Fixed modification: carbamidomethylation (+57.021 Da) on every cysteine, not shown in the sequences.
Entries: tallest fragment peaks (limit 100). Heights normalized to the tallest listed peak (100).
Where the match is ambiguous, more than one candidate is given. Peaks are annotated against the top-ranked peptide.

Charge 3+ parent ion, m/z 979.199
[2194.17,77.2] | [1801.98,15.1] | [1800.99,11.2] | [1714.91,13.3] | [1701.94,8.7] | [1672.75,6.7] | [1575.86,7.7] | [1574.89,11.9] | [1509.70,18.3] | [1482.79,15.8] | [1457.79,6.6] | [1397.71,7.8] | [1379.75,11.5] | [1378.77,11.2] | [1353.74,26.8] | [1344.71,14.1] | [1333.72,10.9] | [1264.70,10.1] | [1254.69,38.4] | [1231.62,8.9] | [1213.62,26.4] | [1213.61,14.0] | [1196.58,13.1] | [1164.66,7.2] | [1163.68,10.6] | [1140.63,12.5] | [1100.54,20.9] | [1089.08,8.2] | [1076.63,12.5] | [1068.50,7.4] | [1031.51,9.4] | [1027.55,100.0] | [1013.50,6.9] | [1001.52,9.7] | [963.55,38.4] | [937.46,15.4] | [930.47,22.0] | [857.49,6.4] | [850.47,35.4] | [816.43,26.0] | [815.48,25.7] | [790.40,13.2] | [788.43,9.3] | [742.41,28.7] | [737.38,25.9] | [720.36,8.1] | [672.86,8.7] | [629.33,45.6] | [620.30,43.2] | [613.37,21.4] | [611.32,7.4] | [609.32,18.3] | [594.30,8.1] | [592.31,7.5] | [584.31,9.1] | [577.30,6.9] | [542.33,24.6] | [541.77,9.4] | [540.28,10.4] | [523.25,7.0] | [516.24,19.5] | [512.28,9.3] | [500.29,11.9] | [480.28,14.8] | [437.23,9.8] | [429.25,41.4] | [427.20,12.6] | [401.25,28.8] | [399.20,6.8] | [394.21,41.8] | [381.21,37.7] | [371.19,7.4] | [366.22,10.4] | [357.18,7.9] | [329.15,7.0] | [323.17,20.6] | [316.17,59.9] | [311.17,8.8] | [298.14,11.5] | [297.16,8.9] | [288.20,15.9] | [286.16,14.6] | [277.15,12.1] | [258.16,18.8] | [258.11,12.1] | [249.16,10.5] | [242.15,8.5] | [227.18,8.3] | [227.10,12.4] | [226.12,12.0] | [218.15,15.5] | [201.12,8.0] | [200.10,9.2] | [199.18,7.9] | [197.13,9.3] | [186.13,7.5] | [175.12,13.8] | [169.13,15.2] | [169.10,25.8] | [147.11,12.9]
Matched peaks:
y1+ +K	147.11
y2+ +A	218.15
y3+ +Y	381.21
y4+ +V	480.28
y5+ +E	609.32
y6+ +Q	737.38
y7+ +L	850.47
y8+ +L	963.55
y9+ +I	1076.63
y10+ +S	1163.68
y11+ +T	1264.70
y12+ +N	1378.77
y14+ +PV	1574.89
y16+ +PE	1800.99
y20+	2194.17
b3+ +AEP	298.14
b5+ +AF	516.24
b6+ +I	629.33
b7+ +L	742.41
y2-NH3+	201.12
y6-NH3+	720.36
y20-NH3++	1089.08
b6-H2O+	611.32
int. PQA	297.16
int. PVN	311.17
int. PAF	316.17
int. PPQ	323.17
int. QEV	357.18
int. LQE	371.19
int. PPQA	394.21
int. PAFI	429.25
int. PQAPE	523.25
int. PAFIL	542.33
int. PPQAPE	620.30
y16+ isotope	1801.98
Peptide call: AEPAFILPPQAPEPVNTSILLQEVYAK, near certain, 99%
Modifications: none | Elemental formula: C137H215N31O40 | Explained intensity: 45% | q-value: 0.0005

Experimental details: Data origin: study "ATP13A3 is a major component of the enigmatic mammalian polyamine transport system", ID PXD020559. organism=Cricetulus griseus. The study asks why mutant Chinese hamster ovary cells (CHO-MG) take up less polyamine and resist the polyamine synthesis inhibitor MGBG. Label-free membrane proteomics compared four biological replicates each of wild-type CHO and CHO-MG cells, alongside genome sequencing and knockdown or complementation of ATP13A3. Recorded for this sample: strain: CHO cells; material: cells; extract: membrane fraction. Cleaved with trypsin. The mass spectrometer used for acquisition was Q Exactive HF. Fragments with a clear isotope pattern were recalculated as singly charged ions.